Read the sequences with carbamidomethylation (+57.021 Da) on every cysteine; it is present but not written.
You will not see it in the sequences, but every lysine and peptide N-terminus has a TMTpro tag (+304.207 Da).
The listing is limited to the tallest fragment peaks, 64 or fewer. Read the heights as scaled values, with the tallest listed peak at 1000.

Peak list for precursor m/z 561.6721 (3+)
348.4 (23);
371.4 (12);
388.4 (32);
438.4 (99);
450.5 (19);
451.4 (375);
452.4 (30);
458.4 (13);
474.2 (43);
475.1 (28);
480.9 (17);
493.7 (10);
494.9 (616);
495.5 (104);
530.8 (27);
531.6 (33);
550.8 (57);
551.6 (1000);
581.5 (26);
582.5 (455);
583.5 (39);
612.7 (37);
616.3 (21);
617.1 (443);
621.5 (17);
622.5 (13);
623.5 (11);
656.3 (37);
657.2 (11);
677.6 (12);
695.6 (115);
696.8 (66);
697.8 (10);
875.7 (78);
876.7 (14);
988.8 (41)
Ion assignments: 451.4 (y1), 582.5 (y2), 695.6 (y3), 348.4 (y3^2), 875.7 (b5), 438.4 (b5^2), 988.8 (b6), 494.9 (b6^2), 551.6 (b7^2), 617.1 (b8^2), 452.4 (y1+i), 583.5 (y2+i), 696.8 (y3+i), 876.7 (b5+i)
Assignment: QLAEEILMK
Confidence in the match: high
Error: +0.7 ppm
Explained intensity: 85%
Order taken from the database: Q1-E5

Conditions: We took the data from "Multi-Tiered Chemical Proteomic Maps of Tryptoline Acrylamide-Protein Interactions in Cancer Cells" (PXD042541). The material is from Homo sapiens. Sample details: strain: Ramos; material: cells. Proteins were proteolysed with trypsin. Fragmentation = CID. The fragment scans are low resolution (about ±0.5 m/z).